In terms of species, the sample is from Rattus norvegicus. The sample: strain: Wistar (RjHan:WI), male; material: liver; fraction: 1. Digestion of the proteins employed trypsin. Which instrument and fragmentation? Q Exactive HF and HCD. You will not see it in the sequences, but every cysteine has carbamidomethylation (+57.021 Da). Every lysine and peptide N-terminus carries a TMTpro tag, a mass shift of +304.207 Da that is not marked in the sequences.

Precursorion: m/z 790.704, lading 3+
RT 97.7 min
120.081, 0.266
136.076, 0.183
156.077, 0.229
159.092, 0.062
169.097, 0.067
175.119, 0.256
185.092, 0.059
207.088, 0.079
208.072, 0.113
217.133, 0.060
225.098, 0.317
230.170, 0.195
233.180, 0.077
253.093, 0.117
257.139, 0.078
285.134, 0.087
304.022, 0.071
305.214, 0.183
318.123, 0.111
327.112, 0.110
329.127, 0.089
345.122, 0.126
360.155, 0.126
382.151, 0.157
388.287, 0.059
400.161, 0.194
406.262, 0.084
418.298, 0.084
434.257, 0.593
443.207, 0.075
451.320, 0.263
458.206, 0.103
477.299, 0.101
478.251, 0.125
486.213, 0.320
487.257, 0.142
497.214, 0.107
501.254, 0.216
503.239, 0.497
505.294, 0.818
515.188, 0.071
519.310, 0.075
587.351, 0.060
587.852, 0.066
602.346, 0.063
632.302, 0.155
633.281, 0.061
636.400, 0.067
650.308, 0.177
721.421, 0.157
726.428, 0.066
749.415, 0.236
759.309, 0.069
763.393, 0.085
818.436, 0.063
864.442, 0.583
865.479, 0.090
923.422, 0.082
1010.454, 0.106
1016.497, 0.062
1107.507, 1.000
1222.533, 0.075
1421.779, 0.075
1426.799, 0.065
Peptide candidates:
  EAPFN[Deamidated]HFDPSCLFPACR (99%)
Modifications: deamidation on N5; Formula: C100[13C]7H153N25[15N]2O30S2; Calculated monoisotopic mass: 2369.0894 Da; Intensity explained: 75%; Backbone bonds with an ion: 14 of 16; Measured neutral mass: 2369.090 Da
Annotated peaks: {"175.119": "y(1)", "503.239": "y(4)", "650.308": "y(5)", "763.393": "y(6)", "923.422": "y(7)", "1010.454": "y(8)", "1107.507": "y(9)", "1222.533": "y(10)", "434.257": "b(1)", "505.294": "b(2)", "602.346": "b(3)", "749.415": "b(4)", "864.442": "b(5)", "501.254": "b(6)²⁺", "632.302": "b(8)²⁺", "318.123": "y(2)-NH3", "486.213": "y(4)-NH3", "633.281": "y(5)-NH3", "497.214": "y(8)-NH3²⁺", "406.262": "a(1)", "477.299": "a(2)", "721.421": "a(4)", "169.097": "internal-AP", "185.092": "internal-PS", "225.098": "internal-N[Deamidated]H-CO", "253.093": "internal-N[Deamidated]H", "257.139": "internal-HF-CO", "285.134": "internal-HF", "327.112": "internal-PSC-H2O", "329.127": "internal-PAC", "345.122": "internal-PSC", "360.155": "internal-PFN[Deamidated]", "400.161": "internal-FN[Deamidated]H", "458.206": "internal-PSCL", "515.188": "internal-N[Deamidated]HFD", "759.309": "internal-PFN[Deamidated]HFD", "120.081": "imm F", "305.214": "whole tag"}